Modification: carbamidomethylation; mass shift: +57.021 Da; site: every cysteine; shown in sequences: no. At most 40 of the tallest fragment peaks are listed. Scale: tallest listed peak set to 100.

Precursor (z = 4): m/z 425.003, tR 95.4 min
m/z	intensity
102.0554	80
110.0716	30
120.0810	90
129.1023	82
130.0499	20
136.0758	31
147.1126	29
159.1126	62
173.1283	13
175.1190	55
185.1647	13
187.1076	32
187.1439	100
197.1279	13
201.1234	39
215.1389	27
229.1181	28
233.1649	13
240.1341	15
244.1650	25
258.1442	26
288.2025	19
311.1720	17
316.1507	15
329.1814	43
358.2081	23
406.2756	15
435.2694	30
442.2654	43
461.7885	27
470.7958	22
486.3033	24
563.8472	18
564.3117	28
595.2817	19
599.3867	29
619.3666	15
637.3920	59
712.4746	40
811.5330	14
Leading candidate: KEALESVEVLIKNPK, almost certain
PTMs: none
Elemental formula: C76H133N19O24
Share of listed intensity explained: 45%
Protein match: Cytoskeleton-associated protein 5 (CKAP5, Q14008)
Observed mass: 1695.983 Da
Ion assignments: 102.0554 immonium E; 129.1023 y1-H2O+; 147.1126 y1+; 240.1341 b2-H2O+; 244.1650 y2+; 258.1442 b2+; 311.1720 b3-H2O+; 316.1507 int(ESV); 329.1814 b3+; 358.2081 y3+; 406.2756 y7++; 442.2654 b4+; 461.7885 y8-H2O++; 470.7958 y8++; 486.3033 y4+; 563.8472 y10++; 599.3867 y5+; 619.3666 y11-H2O++; 712.4746 y6+; 811.5330 y7+

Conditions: The sample was prepared from Homo sapiens. Conditions of this sample: strain: primary erythroid progenitor (CFU-E) cells; material: whole cell lysate; clinical group: healthy donor; treatment: unstimulated, growth factor deprived; method: label-free LC-MS/MS, Q Exactive. The proteins were cleaved with trypsin. Fragmentation method: HCD.